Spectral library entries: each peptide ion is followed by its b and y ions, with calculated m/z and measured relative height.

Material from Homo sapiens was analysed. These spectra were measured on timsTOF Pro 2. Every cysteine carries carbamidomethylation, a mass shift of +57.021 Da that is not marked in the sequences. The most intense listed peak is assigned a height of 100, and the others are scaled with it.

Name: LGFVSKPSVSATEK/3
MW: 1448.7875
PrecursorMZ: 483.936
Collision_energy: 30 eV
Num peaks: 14
318.181 20 b3
377.203 16 y3
409.716 60 y8²⁺
448.240 11 y4
517.280 47 y10²⁺
535.272 35 y5
566.814 46 y11²⁺
634.341 20 y6
640.348 32 y12²⁺
668.859 82 y13²⁺
721.373 32 y7
818.425 100 y8
946.520 20 y9
1033.552 18 y10

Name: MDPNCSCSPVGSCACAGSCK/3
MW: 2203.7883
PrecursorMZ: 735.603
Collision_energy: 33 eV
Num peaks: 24
247.075 65 b2
307.143 44 y2
451.197 29 y4
457.170 50 y8²⁺
458.170 49 b4
522.234 41 y5
529.197 100 y10²⁺
618.201 28 b5
627.257 55 y12²⁺
670.773 45 y13²⁺
682.265 35 y6
705.233 41 b6
753.302 17 y7
865.264 26 b7
913.332 41 y8
952.296 41 b8
1000.365 21 y9
1049.349 23 b9
1057.386 37 y10
1148.417 27 b10
1156.454 27 y11
1205.438 38 b11
1253.507 45 y12
1292.470 25 b12

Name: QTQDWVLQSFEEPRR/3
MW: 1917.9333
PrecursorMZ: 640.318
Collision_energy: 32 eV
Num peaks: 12
428.273 34 y3
524.762 65 y8²⁺
557.315 26 y4
581.304 69 y9²⁺
630.838 93 y10²⁺
723.878 100 y11²⁺
758.347 27 b6
781.392 100 y12²⁺
845.421 62 y13²⁺
871.431 36 b7
895.945 52 y14²⁺
1161.601 23 y9

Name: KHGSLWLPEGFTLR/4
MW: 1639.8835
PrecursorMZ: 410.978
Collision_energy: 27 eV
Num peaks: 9
266.161 100 b2
288.203 74 y2
389.251 39 y3
460.261 47 b8²⁺
523.299 49 b5
536.319 30 y4
593.341 75 y5
709.378 38 b6
819.436 51 y7

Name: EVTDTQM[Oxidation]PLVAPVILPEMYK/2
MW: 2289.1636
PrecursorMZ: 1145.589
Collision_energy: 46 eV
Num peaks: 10
441.217 68 y3
570.259 29 y4
667.312 27 y5
674.299 32 b6
780.396 17 y6
821.335 35 b7
1031.471 22 b9
1089.601 25 y9
1160.638 100 y10
1201.577 32 b11

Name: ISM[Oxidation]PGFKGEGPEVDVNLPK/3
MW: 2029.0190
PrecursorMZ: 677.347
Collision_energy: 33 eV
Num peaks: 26
244.166 63 y2
348.159 51 b3
357.250 59 y3
505.779 55 y9²⁺
534.290 49 y10²⁺
570.361 44 y5
623.792 48 b12²⁺
649.301 53 b6
673.326 34 b13²⁺
685.388 57 y6
691.370 42 y13²⁺
730.840 43 b14²⁺
764.904 64 y14²⁺
784.456 49 y7
793.415 68 y15²⁺
841.941 100 y16²⁺
913.499 34 y8
915.459 59 y17²⁺
958.975 49 y18²⁺
963.460 11 b9
1010.552 32 y9
1020.482 47 b10
1067.573 56 y10
1117.535 38 b11
1253.637 20 y12
1673.784 4 b16

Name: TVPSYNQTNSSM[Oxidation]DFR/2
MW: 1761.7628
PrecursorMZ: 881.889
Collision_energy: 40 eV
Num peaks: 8
437.214 91 y3
584.250 74 y4
662.314 60 b6
671.282 82 y5
758.314 93 y6
872.357 82 y7
973.404 100 y8
1562.654 66 y13

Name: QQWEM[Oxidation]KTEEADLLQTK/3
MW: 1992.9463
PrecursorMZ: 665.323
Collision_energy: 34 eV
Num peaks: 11
257.124 94 b2
359.211 34 y6²⁺
376.219 84 y3
602.387 85 y5
638.343 68 y11²⁺
717.414 65 y6
719.282 61 b5
788.451 57 y7
869.422 100 y14²⁺
917.494 68 y8
1046.536 42 y9

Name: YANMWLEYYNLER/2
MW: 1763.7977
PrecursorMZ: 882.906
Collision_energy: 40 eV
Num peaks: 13
235.108 23 b2
349.151 100 b3
480.191 23 b4
531.289 38 y4
666.270 61 b5
694.352 37 y5
779.354 37 b6
857.415 52 y6
908.397 23 b7
986.458 29 y7
1099.542 30 y8
1285.621 12 y9
1416.662 19 y10

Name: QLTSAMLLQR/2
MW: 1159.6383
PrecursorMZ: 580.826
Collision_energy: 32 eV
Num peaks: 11
303.178 42 y2
416.262 30 y3
501.267 33 b5
529.346 65 y4
660.386 19 y5
731.423 100 y6
745.391 33 b7
818.455 52 y7
919.503 74 y8
986.534 35 b9
1032.587 28 y9

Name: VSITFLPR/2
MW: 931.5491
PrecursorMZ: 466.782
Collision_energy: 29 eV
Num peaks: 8
272.172 18 y2
300.192 17 b3
385.256 19 y3
401.239 7 b4
532.324 38 y4
633.372 100 y5
746.456 36 y6
833.488 20 y7

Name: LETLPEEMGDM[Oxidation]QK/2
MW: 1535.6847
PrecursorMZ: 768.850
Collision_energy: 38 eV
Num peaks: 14
243.134 59 b2
344.182 100 b3
422.207 41 y3
457.266 85 b4
554.318 53 b5
594.255 44 y5
683.361 41 b6
725.296 36 y6
854.338 42 y7
983.381 34 y8
1080.434 55 y9
1193.518 46 y10
1294.565 27 y11
1390.587 58 b12

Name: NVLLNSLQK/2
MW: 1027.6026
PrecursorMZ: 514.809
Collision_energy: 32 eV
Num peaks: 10
275.171 56 y2
388.255 60 y3
440.287 36 b4
475.287 41 y4
554.330 38 b5
589.330 71 y5
702.414 100 y6
754.446 60 b7
815.499 54 y7
914.567 73 y8

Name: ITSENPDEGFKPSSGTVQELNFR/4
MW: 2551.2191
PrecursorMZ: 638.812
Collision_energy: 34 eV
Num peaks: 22
322.187 34 y2
431.214 29 b4
436.230 32 y3
532.280 33 y9²⁺
545.257 73 b5
549.314 56 y4
642.309 14 b6
667.839 20 y12²⁺
678.357 100 y5
757.336 40 b7
805.420 17 y14²⁺
806.416 59 y6
824.378 37 b16²⁺
886.379 32 b8
905.484 29 y7
943.400 16 b9
1002.463 13 b19²⁺
1004.492 2 y18²⁺
1006.532 19 y8
1090.469 29 b10
1218.564 25 b11
1334.670 33 y12